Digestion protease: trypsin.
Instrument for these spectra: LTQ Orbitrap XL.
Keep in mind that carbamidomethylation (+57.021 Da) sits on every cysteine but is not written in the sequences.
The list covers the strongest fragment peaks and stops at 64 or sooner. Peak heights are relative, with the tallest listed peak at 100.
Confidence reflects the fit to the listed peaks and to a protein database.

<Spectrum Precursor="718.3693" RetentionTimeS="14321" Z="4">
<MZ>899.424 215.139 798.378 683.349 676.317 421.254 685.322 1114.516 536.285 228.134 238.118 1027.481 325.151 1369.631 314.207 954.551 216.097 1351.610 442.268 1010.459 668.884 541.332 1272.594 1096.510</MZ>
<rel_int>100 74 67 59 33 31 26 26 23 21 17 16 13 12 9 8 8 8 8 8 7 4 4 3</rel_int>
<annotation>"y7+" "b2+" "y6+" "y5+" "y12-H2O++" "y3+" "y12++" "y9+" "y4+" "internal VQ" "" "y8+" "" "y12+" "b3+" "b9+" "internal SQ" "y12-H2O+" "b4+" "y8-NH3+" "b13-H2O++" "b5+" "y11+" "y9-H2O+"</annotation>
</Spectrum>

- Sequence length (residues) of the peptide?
  Residue count: 26.

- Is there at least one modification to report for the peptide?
  None.

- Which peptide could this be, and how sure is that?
  TLVQVGVKEIEASFPSASQTDFDFVR
Posterior probability: 99%

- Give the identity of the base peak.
  It is y7+ at m/z 899.424: the last 7 residues (TDFDFVR), charge 1+.

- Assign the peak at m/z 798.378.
  The ion y6+ accounts for m/z 798.378: the last 6 residues (DFDFVR), charge 1+.